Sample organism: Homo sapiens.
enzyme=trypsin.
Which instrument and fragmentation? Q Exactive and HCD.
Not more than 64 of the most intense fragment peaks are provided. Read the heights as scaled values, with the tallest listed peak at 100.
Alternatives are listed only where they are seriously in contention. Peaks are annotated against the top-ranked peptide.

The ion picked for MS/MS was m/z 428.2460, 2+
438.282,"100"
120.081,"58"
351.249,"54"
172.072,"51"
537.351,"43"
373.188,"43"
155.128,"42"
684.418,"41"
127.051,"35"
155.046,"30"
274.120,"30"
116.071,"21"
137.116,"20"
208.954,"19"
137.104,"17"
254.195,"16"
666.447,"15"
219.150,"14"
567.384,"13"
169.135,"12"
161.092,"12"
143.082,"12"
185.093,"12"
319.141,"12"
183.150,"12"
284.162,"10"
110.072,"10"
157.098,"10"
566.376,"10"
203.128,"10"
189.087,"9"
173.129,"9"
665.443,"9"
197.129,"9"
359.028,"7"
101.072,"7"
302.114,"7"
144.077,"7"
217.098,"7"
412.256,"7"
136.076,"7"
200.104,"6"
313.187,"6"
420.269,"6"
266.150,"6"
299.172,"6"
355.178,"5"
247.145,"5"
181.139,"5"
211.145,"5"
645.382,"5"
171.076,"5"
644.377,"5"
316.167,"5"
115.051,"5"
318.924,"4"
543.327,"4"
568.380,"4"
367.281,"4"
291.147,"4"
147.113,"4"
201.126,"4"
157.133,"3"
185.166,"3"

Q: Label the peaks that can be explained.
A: 120.08 imm(F) | 137.12 y1-H2O+ | 144.08 a2+ | 155.05 b2-NH3+ | 155.13 y1+ | 157.10 internal SP-CO | 169.14 internal PV-CO | 172.07 b2+ | 185.09 internal SP | 197.13 internal PV | 219.15 internal FV-CO | 247.15 internal FV | 254.20 y2+ | 266.15 internal VSP-H2O | 284.16 internal VSP | 291.15 a3+ | 302.11 b3-NH3+ | 319.14 b3+ | 351.25 y3+ | 420.27 y4-H2O+ | 438.28 y4+ | 537.35 y5+ | 684.42 y6+

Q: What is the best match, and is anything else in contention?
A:
#1 GNFVSPVK[Label:13C(6)15N(2)], 99%

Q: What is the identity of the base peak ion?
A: The m/z 438.282 peak is y4+, meaning the last 4 residues (SPVK), charge 1+.

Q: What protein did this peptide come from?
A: Pro-cathepsin H (CTSH, P09668), residues 126 to 133.

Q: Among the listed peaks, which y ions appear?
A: y1, y2, y3, y4, y5 and y6.